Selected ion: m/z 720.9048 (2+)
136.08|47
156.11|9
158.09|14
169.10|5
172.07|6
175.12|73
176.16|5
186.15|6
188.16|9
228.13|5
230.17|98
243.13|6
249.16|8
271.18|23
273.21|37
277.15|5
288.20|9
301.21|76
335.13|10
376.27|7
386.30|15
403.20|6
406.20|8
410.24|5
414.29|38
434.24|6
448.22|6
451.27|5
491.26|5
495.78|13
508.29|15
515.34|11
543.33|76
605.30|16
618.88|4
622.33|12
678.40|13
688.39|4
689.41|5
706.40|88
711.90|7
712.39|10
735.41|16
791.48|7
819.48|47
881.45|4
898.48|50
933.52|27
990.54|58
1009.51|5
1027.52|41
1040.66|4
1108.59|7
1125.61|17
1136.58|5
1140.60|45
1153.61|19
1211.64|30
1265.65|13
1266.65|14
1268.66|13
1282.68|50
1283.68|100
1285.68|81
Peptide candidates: {"[+229.1629]-AIEYLNGYLR": 0.99}
Modified residues: a TMT 6/10/11-plex tag on the N-terminus
Matched intensity: 74%
Backbone bonds with an ion: 9 of 9
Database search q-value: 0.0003
From protein: E3 SUMO-protein ligase RanBP2 (Nup358, A0A0B4K7J2)
Protein's organism: Drosophila melanogaster
Neutral mass: 1439.795 Da
Marked peaks:
Imm-Y 136.08
y1-NH3 158.09
internal NG 172.07
y1 175.12
internal LN 228.13
intact tag 230.17
internal IE 243.13
internal YL-CO 249.16
y2-NH3 271.18
a1 273.21
internal YL 277.15
y2 288.20
b1 301.21
internal NGY 335.13
a2 386.30
internal IEY 406.20
b2 414.29
y3-NH3 434.24
internal YLNG 448.22
y3 451.27
y4-NH3 491.26
y4 508.29
a3 515.34
b3 543.33
y5-NH3 605.30
y5 622.33
a4 678.40
b4-H2O 688.39
b4 706.40
precursor-H2O++ 711.90
precursor-NH3++ 712.39
y6 735.41
a5 791.48
b5 819.48
y7-NH3 881.45
y7 898.48
b6 933.52
b7 990.54
y8-H2O 1009.51
y8 1027.52
a8 1125.61
b8-NH3 1136.58
y9 1140.60
b8 1153.61

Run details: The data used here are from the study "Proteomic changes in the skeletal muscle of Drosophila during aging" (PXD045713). Material from Drosophila melanogaster was analysed. Conditions of this sample: run type: fraction series; strain: w1118; material: thorax (skeletal muscle), male; mixed conditions: age 1 week and 8 weeks; fraction: 4. Cleavage enzyme: trypsin. Spectra were recorded on Orbitrap Fusion using HCD fragmentation.